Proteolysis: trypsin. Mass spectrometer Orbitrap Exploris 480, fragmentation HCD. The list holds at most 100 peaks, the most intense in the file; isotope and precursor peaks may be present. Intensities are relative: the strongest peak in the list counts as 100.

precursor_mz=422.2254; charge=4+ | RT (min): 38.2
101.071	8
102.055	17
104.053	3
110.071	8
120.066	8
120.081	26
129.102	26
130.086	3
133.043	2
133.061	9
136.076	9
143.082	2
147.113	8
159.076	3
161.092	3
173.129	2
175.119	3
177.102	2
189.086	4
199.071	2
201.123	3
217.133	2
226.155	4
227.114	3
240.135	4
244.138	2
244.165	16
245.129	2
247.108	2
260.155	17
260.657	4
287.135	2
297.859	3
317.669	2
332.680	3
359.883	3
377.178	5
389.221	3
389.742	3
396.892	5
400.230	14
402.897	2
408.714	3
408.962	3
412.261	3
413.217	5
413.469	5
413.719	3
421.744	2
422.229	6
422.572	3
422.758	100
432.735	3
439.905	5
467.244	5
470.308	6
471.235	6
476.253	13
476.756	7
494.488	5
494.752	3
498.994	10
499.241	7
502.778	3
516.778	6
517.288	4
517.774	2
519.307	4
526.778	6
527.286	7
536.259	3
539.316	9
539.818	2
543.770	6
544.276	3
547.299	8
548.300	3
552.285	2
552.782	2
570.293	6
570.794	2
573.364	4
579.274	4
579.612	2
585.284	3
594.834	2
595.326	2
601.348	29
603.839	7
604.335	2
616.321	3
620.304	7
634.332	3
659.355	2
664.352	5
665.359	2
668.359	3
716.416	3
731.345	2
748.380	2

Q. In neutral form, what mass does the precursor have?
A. 1684.872 Da, found by subtracting 1.00728 from the m/z and multiplying the difference by 4.

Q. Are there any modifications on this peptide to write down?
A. Negative.

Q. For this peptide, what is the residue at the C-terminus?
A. Lysine (K)

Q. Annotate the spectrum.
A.
  129.102 y(1)-H2O
  120.081 imm(F)
  400.230 b(4)
  476.253 y(9)^2
  147.113 y(1)
  547.299 b(5)
  110.071 imm(H)
  476.756 y(9)^2 M+1
  570.293 y(11)^2
  526.778 y(10)^2
  664.352 y(6)
  467.244 y(9)-H2O^2
  519.307 a(5)
  332.680 y(6)^2
  130.086 y(1)-NH3
  432.735 y(8)^2
  389.221 y(7)^2
  616.321 b(6)-H2O
  548.300 b(5) M+1
  634.332 b(6)
  227.114 b(2)-NH3
  244.138 b(2)
  317.669 b(6)^2
  570.794 y(11)^2 M+1
  665.359 y(6) M+1
  517.774 y(10)-H2O^2

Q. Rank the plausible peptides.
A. SRVGFSTSSLHSHGVK - highly likely, 90%

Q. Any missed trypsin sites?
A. The missed-cleavage count is 1, with no cut after R2.

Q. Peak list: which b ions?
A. b2, b4, b5 and b6.